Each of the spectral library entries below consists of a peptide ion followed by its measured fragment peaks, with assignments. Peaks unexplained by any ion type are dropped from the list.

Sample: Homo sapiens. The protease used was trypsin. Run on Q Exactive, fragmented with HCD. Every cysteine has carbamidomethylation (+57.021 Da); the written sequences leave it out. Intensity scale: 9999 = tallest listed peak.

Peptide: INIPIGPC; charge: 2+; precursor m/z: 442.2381
70.066 7826 (imm. P) / 86.097 9999 (imm. L/I) /
87.056 611 (imm. N) / 127.086 1025 (int. GP-CO) /
133.043 457 (imm. C(cam)) / 143.118 514 (int. IG-CO) /
155.081 1260 (int. GP) / 171.113 290 (int. IG) /
179.048 1454 (y1) / 183.149 1556 (int. IP-CO) /
200.139 480 (a2) / 211.106 466 (b2-NH3) /
211.143 1083 (int. IP) / 228.134 3601 (b2) /
268.165 669 (int. PIG) / 276.101 2278 (y2) /
325.187 409 (int. NIP) / 333.122 1665 (y3) /
543.259 251 (y5)
Certainty: 98%

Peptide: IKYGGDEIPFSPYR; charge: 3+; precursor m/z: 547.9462
120.081 2121 (imm. F) / 136.076 3440 (imm. Y) /
175.119 3020 (y1) / 242.186 688 (b2) /
332.160 1072 (int. PFS) / 383.696 1241 (y6++) /
393.139 1152 (int. YGGD) / 418.209 2146 (y3-NH3) /
435.234 2358 (y3) / 505.240 793 (y4-NH3) /
522.266 6542 (y4) / 669.338 6098 (y5) /
735.368 663 (a7) / 749.360 737 (y6-NH3) /
763.359 1919 (b7) / 766.389 9999 (y6) /
862.452 1269 (y7-NH3)
Certainty: 99%